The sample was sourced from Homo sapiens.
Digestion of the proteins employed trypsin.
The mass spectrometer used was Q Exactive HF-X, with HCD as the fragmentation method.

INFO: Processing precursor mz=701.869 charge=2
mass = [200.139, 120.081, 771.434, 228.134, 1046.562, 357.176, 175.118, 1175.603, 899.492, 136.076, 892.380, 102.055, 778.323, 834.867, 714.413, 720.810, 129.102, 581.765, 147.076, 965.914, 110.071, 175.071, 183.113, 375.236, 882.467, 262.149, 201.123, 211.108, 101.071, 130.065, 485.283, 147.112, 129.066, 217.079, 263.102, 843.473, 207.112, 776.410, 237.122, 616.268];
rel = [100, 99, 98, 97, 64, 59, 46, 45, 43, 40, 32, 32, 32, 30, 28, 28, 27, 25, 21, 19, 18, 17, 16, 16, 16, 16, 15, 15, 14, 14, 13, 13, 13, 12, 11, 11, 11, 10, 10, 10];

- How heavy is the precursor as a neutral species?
  Taking the proton mass 1.00728 off the m/z and then multiplying by 2 gives 1401.723 Da.

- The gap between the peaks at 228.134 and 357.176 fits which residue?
  The spacing of 129.042 matches glutamate (E), whose residue mass is 129.043.

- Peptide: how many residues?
  Length: 12 residues.

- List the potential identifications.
  NLEFQGPLEISR
Confidence: 99%
Alternative assignments: none

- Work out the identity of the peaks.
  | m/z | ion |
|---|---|
| 175.118 | y1 |
| 262.149 | y2 |
| 375.236 | y3 |
| 714.413 | y6 |
| 771.434 | y7 |
| 899.492 | y8 |
| 1046.562 | y9 |
| 1175.603 | y10 |
| 228.134 | b2 |
| 357.176 | b3 |
| 882.467 | y8-NH3 |
| 211.108 | b2-NH3 |
| 200.139 | a2 |
| 183.113 | internal IS-H2O |
| 201.123 | internal IS |
| 101.071 | immonium Q |
| 102.055 | immonium E |
| 120.081 | immonium F |

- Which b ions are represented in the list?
  b2 and b3.

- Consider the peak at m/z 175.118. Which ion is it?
  It is y1 at m/z 175.118: the last residue (R), charge 1+.

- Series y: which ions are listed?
  y1, y2, y3, y6, y7, y8, y9 and y10.